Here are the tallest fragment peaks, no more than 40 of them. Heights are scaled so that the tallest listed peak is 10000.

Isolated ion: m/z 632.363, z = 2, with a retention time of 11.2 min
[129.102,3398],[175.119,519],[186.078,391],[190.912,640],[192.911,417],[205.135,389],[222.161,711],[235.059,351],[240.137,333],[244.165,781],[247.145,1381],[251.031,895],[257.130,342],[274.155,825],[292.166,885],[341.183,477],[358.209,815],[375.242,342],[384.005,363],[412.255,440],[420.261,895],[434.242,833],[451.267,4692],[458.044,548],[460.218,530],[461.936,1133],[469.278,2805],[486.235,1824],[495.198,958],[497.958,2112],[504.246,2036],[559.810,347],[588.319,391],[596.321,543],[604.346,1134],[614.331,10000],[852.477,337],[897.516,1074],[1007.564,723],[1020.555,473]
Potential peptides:
  KQAGGKNPAPAPK, probability 90%
Modifications: none
Formula: C55H94N18O16
Calculated mass: 1262.7095 Da
Matched intensity: 13%
Bonds covered: 3 of 12
From protein: Histone H1-III isoform X1 (LOC103509921, A0A1S4ECN3)
Species: Diaphorina citri
Measured neutral mass: 1262.711 Da
Stretches of unproven order: K1-Q2, A3-A9, P10-A11, P12-K13
Fragment ions: 129.102 = y1-H2O; 240.137 = b2-NH3; 244.165 = y2; 412.255 = y4; 852.477 = b9; 1007.564 = y11; 1020.555 = b11

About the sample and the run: The sample analysed here came from Diaphorina citri. The peptides went into the measurement without being digested by a protease. Acquisition instrument: Orbitrap Fusion Lumos.